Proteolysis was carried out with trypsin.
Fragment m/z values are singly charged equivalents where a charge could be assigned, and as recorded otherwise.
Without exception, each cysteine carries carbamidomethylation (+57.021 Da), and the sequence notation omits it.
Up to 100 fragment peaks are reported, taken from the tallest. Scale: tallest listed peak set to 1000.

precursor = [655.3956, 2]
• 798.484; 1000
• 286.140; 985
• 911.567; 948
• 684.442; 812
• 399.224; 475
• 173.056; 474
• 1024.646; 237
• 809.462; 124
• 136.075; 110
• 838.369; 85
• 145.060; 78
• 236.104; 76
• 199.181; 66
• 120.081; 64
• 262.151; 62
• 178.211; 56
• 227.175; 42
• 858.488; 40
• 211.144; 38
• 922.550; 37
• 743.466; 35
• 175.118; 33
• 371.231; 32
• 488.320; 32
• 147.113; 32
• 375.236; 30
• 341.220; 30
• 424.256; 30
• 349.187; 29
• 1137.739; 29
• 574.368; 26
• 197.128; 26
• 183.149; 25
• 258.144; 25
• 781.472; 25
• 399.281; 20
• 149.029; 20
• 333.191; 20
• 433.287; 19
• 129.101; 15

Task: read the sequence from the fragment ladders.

The precursor, m/z 655.3956 with charge state 2+, has neutral mass 1308.777 Da.

The y series is read from the C-terminus and starts from water plus a proton (19.018):
y1 175.118: +156.100 = R
y2 262.151: +87.033 = S
y3 375.236: +113.085 = L/I
y4 488.320: +113.084 = L/I
y6 684.442: +196.122 = maybe P + V; order not shown
y7 798.484: +114.042 = N
y8 911.567: +113.083 = L/I
y9 1024.646: +113.079 = L/I
y10 1137.739: +113.093 = L/I
Beyond the last y ion, up to the whole peptide (MH+): 172.04 = maybe D + G; order not shown

b ladder, starting at 1.007 for a proton, read from the N-terminus:
b ion 173.056: +172.049 = maybe D + G; order not shown
b ion 286.140: +113.084 = L/I
b ion 399.224: +113.084 = L/I

Reading, N- to C-terminus: [172.049 Da]LLLN[196.122 Da]LLSR (unresolved stretches are given as masses). Mass does not tell L from I, so L stands for either.

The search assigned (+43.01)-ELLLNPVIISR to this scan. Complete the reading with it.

(+43.01)-E weighs 172.048, for the gap of 172.049.
PV weighs 196.121, for the gap of 196.122.
Total: 1308.777 Da calculated, 1308.777 Da from the precursor.

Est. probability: 90%
Identified fragments: 798.484 y7; 286.140 b2; 911.567 y8; 684.442 y6; 399.224 b3; 173.056 b1; 1024.646 y9; 145.060 a1; 199.181 int. LL-CO; 262.151 y2; 227.175 int. LL; 175.118 y1; 371.231 a3; 488.320 y4; 375.236 y3; 341.220 int. LLN; 424.256 int. LNPV; 1137.739 y10; 197.128 int. PV; 258.144 a2